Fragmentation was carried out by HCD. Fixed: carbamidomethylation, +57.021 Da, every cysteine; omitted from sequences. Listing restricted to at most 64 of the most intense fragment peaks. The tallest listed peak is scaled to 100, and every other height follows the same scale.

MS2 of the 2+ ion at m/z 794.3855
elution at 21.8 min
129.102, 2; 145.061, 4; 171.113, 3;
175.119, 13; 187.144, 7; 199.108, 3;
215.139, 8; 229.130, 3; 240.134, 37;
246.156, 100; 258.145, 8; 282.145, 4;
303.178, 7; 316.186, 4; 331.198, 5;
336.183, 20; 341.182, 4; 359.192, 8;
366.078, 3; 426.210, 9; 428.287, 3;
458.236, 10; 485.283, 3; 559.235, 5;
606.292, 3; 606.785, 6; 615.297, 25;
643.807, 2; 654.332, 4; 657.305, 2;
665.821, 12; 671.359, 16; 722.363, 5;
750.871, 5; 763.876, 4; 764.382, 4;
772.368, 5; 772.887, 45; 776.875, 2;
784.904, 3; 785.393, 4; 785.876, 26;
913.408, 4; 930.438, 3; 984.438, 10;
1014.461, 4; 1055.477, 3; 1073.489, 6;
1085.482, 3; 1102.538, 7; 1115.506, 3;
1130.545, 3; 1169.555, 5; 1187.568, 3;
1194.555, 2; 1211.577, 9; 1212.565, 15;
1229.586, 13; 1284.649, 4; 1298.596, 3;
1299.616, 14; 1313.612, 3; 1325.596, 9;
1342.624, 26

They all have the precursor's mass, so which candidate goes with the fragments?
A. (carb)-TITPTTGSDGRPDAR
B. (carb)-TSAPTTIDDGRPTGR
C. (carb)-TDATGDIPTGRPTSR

Answer: A, (carb)-TITPTTGSDGRPDAR.

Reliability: 90%
What each peak is: y1 at 175.119, y2 at 246.156, y4 at 458.236, y6 at 671.359, y9 at 930.438, y12 at 1229.586, y12^2 at 615.297, y13^2 at 665.821, y14^2 at 722.363, b1 at 145.061, b2 at 258.145, b3 at 359.192, b11 at 1130.545, b13 at 1342.624, y2-NH3 at 229.130, y6-NH3 at 654.332, y9-NH3 at 913.408, y10-NH3 at 1014.461, y11-NH3 at 1115.506, y12-H2O at 1211.577, y12-NH3 at 1212.565, y12-H2O^2 at 606.292, y12-NH3^2 at 606.785, y13-NH3 at 1313.612, y13-NH3^2 at 657.305, b2-H2O at 240.134, b3-H2O at 341.182, b13-NH3 at 1325.596, a3 at 331.198, p-NH3^2 at 785.876, internal TP-CO at 171.113, internal IT-CO at 187.144, internal TP at 199.108, internal IT at 215.139, internal DGRP at 426.210, internal PTTGSD at 559.235